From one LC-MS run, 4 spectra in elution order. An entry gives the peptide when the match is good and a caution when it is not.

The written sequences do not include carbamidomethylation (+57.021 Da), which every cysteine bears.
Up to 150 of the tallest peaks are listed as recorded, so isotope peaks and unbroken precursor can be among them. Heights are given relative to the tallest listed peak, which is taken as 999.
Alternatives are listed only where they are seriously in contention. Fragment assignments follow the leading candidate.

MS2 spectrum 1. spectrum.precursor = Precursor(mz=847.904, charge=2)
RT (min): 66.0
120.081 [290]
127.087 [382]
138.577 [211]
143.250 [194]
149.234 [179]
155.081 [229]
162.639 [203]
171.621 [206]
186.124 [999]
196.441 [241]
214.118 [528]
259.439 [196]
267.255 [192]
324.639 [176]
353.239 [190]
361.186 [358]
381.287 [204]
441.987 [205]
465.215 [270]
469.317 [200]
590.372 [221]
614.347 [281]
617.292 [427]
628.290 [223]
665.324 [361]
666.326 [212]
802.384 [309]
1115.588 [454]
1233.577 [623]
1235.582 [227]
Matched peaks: y4 = 465.215; y6 = 665.324; y11 = 1233.577; y11^2 = 617.292; b2 = 214.118; b3 = 361.186; a2 = 186.124; F immonium = 120.081; y6+i = 666.326
Matches:
- NVFTPDEQVTVTCGK	0.90
Modified residues: only the fixed ones
Molecular formula: C72H115N19O26S
Explained intensity: 45%

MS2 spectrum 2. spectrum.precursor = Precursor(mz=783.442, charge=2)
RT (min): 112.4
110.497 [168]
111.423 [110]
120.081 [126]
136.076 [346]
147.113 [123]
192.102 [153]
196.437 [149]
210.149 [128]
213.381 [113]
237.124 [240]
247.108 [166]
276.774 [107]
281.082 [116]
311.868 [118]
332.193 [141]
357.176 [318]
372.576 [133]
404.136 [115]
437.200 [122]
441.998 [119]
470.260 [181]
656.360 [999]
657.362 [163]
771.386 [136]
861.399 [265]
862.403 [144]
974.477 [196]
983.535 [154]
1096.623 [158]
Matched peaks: y1 = 147.113; y6 = 656.360; y7 = 771.386; y9 = 983.535; y10 = 1096.623; b3 = 357.176; b4 = 470.260; y6+i = 657.362
Matches:
- LDQILVLDPPSDLK	0.90
Modified residues: none
Molecular formula: C71H120N16O23
Explained intensity: 41%
Source protein: Vesicle-associated membrane protein-associated protein A (VAPA, A0A671VT40)
Species: Sparus aurata

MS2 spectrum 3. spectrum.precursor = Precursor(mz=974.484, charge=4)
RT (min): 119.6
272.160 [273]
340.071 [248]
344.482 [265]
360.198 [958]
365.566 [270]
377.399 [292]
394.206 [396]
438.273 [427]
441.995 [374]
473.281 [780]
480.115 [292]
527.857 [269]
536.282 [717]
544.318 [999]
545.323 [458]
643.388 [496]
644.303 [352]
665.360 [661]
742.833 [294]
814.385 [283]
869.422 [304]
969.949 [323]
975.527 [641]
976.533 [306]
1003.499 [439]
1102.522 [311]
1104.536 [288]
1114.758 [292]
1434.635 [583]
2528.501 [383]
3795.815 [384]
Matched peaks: y3 = 360.198; y4 = 473.281; y5 = 544.318; y6 = 643.388; y9 = 1003.499; y35 = 3795.815; b3 = 272.160; b7 = 665.360; internal PAPQ = 394.206; internal PINL = 438.273; internal PQPNV = 536.282; y5+i = 545.323
Matches:
- VTAPAPQPNVPQPSVYNTPINLYSNDNACEVALGQR	0.60

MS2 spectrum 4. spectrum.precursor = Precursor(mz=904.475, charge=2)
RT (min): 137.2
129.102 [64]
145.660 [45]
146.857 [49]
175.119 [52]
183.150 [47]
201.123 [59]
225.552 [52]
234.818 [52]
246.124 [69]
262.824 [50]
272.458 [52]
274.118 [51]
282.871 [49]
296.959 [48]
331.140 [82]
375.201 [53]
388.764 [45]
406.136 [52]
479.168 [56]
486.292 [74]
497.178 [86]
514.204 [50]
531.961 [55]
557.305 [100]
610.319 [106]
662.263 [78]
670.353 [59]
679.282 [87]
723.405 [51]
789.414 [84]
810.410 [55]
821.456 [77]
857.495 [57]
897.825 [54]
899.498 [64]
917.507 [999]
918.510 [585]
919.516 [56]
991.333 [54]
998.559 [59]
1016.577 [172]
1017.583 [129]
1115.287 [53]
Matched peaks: y5 = 610.319; y6 = 723.405; y8 = 917.507; y9 = 1016.577; b2 = 274.118; b3 = 331.140; b6 = 679.282; y1-18 = 129.102; y8-18 = 899.498; y9-18 = 998.559; b5-18 = 514.204; b6-17 = 662.263; a2 = 246.124; internal LS = 201.123; internal NFI = 375.201; internal PPLSFQ = 670.353; y8+i = 918.510; y8+2i = 919.516; y9+i = 1017.583
Matches:
- SWGSNFIVPPLSFQTK	0.90
Modified residues: none
Molecular formula: C86H126N20O23
Explained intensity: 67%
Source protein: Fc gamma binding protein (FCGBP, A0A671TVG4)
Species: Sparus aurata

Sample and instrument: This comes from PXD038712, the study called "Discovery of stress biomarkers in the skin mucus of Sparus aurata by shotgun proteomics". The sample analysed here came from Sparus aurata. Recorded for this sample: material: skin mucus; treatment: hypoxia. Proteins were proteolysed with trypsin. The mass spectrometer was Q Exactive.